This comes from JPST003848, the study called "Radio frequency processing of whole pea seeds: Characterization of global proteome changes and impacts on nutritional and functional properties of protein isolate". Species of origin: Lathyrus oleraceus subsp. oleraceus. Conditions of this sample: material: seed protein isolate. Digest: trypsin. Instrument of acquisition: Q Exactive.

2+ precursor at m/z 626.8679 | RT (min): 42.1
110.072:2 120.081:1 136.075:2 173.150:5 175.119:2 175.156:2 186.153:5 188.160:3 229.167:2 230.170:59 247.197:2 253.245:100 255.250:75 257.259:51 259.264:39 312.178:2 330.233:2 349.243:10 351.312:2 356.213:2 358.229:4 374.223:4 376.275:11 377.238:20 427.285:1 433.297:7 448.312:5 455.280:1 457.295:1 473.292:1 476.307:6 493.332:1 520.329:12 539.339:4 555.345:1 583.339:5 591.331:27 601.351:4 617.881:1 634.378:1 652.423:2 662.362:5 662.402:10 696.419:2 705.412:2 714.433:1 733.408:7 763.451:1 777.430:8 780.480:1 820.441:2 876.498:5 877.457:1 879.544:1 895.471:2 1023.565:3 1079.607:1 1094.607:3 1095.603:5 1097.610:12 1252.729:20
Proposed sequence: [TMT6plex]-FVDAASGK[TMT6plex] (confidence 99%)
Modifications: a TMT 6/10/11-plex tag on the N-terminus and a TMT 6/10/11-plex tag on K8
Molecular formula: C51[13C]8H95N11[15N]2O16
Calculated monoisotopic mass: 1251.7229 Da
Mass error: -1.3 ppm
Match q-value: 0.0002
Order taken from the database: none
Peaks accounted for: imm F at 120.081; cleaved tag at 230.170; a1 at 349.243; y1 at 376.275; b1 at 377.238; y2 at 433.297; a2 at 448.312; b2 at 476.307; y3 at 520.329; b3 at 591.331; y5 at 662.402; a5 at 705.412; b5 at 733.408; y6 at 777.430; b6 at 820.441; y7 at 876.498; b7 at 877.457; precursor at 1252.729